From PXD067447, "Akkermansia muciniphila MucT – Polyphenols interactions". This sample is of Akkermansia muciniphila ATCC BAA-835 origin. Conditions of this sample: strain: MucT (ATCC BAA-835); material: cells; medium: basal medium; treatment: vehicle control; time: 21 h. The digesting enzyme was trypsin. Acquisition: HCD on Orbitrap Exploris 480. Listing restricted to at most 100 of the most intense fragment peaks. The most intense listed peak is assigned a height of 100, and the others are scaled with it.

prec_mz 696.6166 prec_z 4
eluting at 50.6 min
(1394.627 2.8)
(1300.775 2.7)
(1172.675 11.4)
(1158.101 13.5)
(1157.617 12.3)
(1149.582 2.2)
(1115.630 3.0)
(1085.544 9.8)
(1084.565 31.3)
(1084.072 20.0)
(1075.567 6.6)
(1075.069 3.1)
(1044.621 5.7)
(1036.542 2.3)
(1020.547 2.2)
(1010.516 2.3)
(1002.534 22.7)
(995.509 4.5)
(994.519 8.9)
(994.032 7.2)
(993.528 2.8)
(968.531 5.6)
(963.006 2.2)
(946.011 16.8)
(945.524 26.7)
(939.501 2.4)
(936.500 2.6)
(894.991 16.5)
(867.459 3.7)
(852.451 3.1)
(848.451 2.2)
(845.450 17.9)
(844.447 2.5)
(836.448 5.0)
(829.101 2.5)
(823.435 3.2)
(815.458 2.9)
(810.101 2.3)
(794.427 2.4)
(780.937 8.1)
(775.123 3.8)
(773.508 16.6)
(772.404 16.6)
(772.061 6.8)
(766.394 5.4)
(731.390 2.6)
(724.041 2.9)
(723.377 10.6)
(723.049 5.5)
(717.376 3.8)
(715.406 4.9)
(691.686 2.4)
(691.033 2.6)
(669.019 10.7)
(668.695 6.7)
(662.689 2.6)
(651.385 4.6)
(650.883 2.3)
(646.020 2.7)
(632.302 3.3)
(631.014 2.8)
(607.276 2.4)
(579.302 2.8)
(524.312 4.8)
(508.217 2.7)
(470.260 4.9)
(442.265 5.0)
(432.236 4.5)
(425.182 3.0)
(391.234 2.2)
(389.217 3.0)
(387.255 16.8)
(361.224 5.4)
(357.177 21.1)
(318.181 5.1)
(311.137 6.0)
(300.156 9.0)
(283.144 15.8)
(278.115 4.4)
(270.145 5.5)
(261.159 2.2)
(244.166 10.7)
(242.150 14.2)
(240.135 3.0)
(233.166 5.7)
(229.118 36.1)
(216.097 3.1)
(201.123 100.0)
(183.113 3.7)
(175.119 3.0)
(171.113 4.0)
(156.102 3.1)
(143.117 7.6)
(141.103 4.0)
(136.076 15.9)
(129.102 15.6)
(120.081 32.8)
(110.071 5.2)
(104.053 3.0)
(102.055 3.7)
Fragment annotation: imm. E = 102.055, imm. M = 104.053, imm. F = 120.081, y1-H2O = 129.102, imm. Y = 136.076, internal GL-CO = 143.117, internal GL = 171.113, a2 = 201.123, internal NT = 216.097, b2 = 229.118, internal LF-CO = 233.166, internal IAG = 242.150, y2 = 244.166, internal LF = 261.159, internal YN = 278.115, internal FY-CO = 283.144, b3 = 300.156, internal FY = 311.137, internal GLF = 318.181, b4 = 357.177, y6++ = 387.255, internal AGLF = 389.217, y3 = 391.234, internal FYN = 425.182, a5 = 442.265, b5 = 470.260, y12++ = 650.883, y18+++ = 668.695, y13++ = 715.406, y19+++ = 723.049, y19+++ isotope = 723.377, y20+++ = 772.061, y14-NH3++ = 772.404, y6 = 773.508, y14++ = 780.937, y15-H2O++ = 836.448, y15++ = 845.450, y23+++ = 852.451, y16++ = 894.991, y17-H2O++ = 936.500, y17++ = 945.524, y18-H2O++ = 993.528, y18-NH3++ = 994.032, y18++ = 1002.534, y9 = 1044.621, y19-H2O++ = 1075.069, y19-NH3++ = 1075.567, y19++ = 1084.072, y19++ isotope = 1084.565, y20++ = 1157.617, y11 = 1172.675, y12 = 1300.775
Peptide: DIAGLFYNTVEMEKGAVGDIRIFPK
Confidence in the match: 99%
Mods: none | Monoisotopic mass: 2782.4364 Da | Precursor error: +0.3 ppm | Cleavages seen: 17 of 24 | Organism: Akkermansia muciniphila | Observed mass: 2782.437 Da